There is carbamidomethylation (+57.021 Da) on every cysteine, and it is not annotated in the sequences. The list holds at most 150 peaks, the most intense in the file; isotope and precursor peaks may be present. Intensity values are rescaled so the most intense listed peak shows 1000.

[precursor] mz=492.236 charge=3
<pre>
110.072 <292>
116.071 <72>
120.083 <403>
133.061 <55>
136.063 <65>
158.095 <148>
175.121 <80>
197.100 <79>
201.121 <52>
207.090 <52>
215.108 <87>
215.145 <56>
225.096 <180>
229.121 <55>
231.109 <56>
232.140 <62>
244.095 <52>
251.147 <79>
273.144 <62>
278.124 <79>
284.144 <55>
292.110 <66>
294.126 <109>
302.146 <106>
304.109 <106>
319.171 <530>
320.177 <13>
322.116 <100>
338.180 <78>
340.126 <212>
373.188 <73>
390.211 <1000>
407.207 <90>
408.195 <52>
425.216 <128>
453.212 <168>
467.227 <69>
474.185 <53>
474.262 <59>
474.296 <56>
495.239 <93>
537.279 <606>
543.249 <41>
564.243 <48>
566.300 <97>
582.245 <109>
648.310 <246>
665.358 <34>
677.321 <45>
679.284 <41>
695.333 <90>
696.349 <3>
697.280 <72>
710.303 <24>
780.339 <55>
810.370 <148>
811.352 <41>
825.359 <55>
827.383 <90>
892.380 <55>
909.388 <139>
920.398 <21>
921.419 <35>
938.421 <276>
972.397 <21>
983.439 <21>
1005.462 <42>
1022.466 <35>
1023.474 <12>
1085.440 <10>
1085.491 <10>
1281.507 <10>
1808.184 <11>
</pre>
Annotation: {"175.121": "y1", "232.140": "y2", "319.171": "y3", "390.211": "y4", "537.279": "y5", "909.388": "y8", "229.121": "b2", "453.212": "b4", "566.300": "b5", "695.333": "b6", "810.370": "b7", "938.421": "b8", "1085.491": "b9", "543.249": "b9++", "158.095": "y1-NH3", "302.146": "y3-NH3", "373.188": "y4-NH3", "648.310": "y6-NH3", "892.380": "y8-NH3", "1005.462": "y9-NH3", "677.321": "b6-H2O", "920.398": "b8-H2O", "201.121": "a2", "425.216": "a4", "207.090": "SH-H2O internal", "225.096": "SH internal", "244.095": "DQ internal", "322.116": "DSH-H2O internal", "338.180": "SHL internal", "340.126": "DSH internal", "467.227": "SHLE internal", "110.072": "H immonium", "120.083": "F immonium", "320.177": "y3 isotope"}
Matches:
- LDSHLEDQFASGR [0.70]
- LDSHIEDQFASGR [0.30]
The sequence fits with Ile and with Leu.
Observed mass: 1473.686 Da

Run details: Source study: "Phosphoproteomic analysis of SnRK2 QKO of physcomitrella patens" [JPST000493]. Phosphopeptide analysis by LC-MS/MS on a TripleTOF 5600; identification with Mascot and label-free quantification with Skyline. Sample details: organism: Physcomitrella patens. Enzyme: trypsin. Analysis was carried out on TripleTOF 5600.